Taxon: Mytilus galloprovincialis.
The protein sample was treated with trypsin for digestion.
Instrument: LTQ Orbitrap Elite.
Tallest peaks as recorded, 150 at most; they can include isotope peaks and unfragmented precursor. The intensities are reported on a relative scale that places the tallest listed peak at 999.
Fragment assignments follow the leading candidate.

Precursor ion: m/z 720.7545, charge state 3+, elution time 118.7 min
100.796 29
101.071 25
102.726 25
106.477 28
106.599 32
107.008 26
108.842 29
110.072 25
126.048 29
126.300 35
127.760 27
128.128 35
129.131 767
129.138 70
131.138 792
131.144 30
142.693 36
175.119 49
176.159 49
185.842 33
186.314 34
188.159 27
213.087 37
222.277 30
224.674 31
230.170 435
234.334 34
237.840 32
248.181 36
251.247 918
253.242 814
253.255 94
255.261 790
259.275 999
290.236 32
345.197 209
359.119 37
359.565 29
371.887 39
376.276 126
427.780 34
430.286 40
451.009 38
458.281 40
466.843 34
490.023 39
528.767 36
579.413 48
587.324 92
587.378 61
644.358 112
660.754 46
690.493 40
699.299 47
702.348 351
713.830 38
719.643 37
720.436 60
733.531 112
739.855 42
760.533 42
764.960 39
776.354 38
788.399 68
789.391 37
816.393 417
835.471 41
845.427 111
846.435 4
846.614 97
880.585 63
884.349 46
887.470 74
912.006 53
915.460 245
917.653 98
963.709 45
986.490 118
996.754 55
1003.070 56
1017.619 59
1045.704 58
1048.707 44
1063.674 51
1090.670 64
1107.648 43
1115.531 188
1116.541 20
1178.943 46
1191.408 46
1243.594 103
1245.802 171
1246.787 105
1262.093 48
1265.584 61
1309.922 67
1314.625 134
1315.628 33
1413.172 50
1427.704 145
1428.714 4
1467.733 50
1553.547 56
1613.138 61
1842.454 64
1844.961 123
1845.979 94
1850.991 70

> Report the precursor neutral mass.
Taking the proton mass 1.00728 off the m/z and then multiplying by 3 gives 2159.242 Da.

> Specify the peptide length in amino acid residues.
Peptide length = 13 residues.

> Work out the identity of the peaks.
376.276  y1
733.531  y2
846.614  y3
917.653  y4
1045.704  y5
1245.802  y7
345.197  b1
458.281  b2
587.324  b3
702.348  b4
816.393  b5
915.460  b6
986.490  b7
1115.531  b8
1243.594  b9
1314.625  b10
1427.704  b11
430.286  a2
788.399  a5
887.470  a6
359.119  internal EDN
101.071  imm(Q)
230.170  whole tag
128.128  reporter ion
129.131  reporter ion
129.138  reporter ion
131.138  reporter ion
131.144  reporter ion
1116.541  b8 iso1
1315.628  b10 iso1
1428.714  b11 iso1

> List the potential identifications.
[+229.1629]-DLEDNVAEQAIK[+229.1629]K[+229.1629]
Reliability: very high
Other contenders: none in contention